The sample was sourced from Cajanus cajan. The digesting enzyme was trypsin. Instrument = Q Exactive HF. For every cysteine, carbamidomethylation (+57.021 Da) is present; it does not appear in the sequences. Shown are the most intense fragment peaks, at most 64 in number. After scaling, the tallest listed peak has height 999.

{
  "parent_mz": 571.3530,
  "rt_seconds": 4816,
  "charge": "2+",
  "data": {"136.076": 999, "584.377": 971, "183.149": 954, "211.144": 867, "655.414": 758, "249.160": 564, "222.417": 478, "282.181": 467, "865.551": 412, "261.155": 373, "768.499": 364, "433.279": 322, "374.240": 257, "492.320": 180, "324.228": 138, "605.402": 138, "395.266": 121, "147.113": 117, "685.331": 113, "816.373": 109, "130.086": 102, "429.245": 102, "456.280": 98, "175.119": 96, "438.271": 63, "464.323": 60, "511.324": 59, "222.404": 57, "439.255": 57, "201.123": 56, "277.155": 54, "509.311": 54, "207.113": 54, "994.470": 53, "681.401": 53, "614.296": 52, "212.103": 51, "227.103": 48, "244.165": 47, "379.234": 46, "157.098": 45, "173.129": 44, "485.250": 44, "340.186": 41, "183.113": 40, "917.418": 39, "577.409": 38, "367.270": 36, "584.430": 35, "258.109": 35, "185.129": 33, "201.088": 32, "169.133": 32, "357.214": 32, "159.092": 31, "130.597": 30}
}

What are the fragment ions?
- y1 +K, 147.113
- y2 +N, 261.155
- y3 +I, 374.240
- y5 +PI, 584.377
- y6 +A, 655.414
- y7 +L, 768.499
- y8 +P, 865.551
- y8(2+), 433.279
- b2 +LY, 277.155
- y1-NH3, 130.086
- y3-NH3, 357.214
- a2, 249.160
- internal PL-CO, 183.149
- internal LA, 185.129
- internal PL, 211.144
- internal PLA, 282.181
- internal PII, 324.228
- internal PLAP, 379.234
- internal LAPI, 395.266
- internal PIIN, 438.271
- internal PLAPI, 492.320
- internal PLAPII, 605.402
- Imm-Y, 136.076

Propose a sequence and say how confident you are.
{"LYPLAPIINK": "secure"}

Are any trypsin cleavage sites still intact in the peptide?
There are none.

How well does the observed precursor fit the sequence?
The m/z should be 571.3526 in theory, so the error is +0.7 ppm.

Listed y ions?
y1, y2, y3, y5, y6, y7 and y8.

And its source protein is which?
glutamate formimidoyltransferase (KK1_003149, A0A151SQ55), residues 31 to 40 (other genes whose proteins hold it: 1).